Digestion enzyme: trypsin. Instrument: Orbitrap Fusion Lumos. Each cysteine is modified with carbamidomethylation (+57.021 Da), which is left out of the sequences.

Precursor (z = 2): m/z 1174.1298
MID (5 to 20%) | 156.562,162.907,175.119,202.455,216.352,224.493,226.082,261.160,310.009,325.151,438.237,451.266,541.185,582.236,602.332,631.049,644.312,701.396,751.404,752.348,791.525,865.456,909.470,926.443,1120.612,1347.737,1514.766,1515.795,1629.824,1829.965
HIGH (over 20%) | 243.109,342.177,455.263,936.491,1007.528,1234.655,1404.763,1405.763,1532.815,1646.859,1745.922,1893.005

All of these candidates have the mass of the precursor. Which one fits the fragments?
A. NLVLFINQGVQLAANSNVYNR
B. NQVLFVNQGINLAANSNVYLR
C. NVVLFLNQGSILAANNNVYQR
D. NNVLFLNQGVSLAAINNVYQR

B, namely NQVLFVNQGINLAANSNVYLR.

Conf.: 0.99
Peak annotations: 175.119 [y1+] | 451.266 [y3+] | 751.404 [y6+] | 865.456 [y7+] | 936.491 [y8+] | 1007.528 [y9+] | 1120.612 [y10+] | 1234.655 [y11+] | 1347.737 [y12+] | 1404.763 [y13+] | 1532.815 [y14+] | 1646.859 [y15+] | 1745.922 [y16+] | 1893.005 [y17+] | 243.109 [b2+] | 342.177 [b3+] | 455.263 [b4+] | 602.332 [b5+] | 701.396 [b6+] | 1515.795 [y14-NH3+] | 1629.824 [y15-NH3+] | 226.082 [b2-NH3+] | 325.151 [b3-NH3+] | 438.237 [b4-NH3+] | 261.160 [int. LF] | 1405.763 [y13+ isotope]